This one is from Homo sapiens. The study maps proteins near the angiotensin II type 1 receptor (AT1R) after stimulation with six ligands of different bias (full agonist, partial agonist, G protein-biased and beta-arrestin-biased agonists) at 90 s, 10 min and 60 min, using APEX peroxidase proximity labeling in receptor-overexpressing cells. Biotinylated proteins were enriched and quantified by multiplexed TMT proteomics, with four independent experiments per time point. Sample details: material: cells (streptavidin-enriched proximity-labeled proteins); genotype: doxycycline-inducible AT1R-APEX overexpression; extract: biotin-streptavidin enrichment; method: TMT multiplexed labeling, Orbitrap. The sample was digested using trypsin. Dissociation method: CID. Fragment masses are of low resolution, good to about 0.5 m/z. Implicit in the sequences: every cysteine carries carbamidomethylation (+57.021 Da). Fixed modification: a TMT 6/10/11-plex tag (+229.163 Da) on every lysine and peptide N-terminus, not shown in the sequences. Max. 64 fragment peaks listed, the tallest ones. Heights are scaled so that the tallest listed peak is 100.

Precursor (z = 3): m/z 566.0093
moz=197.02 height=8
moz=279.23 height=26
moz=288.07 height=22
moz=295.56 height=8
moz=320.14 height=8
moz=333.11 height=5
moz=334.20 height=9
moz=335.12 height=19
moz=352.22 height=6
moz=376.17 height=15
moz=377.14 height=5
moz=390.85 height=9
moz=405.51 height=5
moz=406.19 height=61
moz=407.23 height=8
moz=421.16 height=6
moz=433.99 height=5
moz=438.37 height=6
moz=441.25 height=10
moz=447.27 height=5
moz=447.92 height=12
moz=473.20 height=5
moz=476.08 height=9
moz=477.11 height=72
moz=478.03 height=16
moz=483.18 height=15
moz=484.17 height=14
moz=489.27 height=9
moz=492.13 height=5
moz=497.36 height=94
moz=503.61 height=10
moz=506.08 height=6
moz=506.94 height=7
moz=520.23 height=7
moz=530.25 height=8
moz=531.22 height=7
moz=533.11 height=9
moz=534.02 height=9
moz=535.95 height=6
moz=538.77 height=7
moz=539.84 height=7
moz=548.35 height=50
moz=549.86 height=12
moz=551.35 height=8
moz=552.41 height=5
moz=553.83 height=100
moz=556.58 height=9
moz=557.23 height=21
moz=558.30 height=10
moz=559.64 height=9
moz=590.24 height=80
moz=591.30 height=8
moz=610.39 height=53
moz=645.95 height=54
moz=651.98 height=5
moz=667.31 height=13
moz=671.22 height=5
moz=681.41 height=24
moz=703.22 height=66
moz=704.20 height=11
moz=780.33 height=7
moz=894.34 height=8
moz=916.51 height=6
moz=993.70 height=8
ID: VQPILNVILAACR - 99%
Theoretical neutral mass: 1695.0068 Da; Mass error: -0.5 ppm; Matched intensity: 64%; Cleavages seen: 8 of 12; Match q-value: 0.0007; From protein: Ankyrin repeat domain-containing protein 50 (ANKRD50, Q9ULJ7); Location: 350-362; Precursor neutral mass: 1695.006 Da; Order not fixed by the main ion series: V1-I4, C12-R13
Peaks accounted for:
295.56	y5++
335.12	y2
352.22	y6++
390.85	b5++
406.19	y3
407.23	y3 isotope
447.92	b6++
477.11	y4
478.03	y4 isotope
497.36	b7++
553.83	b8++
590.24	y5
591.30	y5 isotope
610.39	b9++
645.95	b10++
667.31	b4
681.41	b11++
703.22	y6
704.20	y6 isotope
780.33	b5
894.34	b6
916.51	y8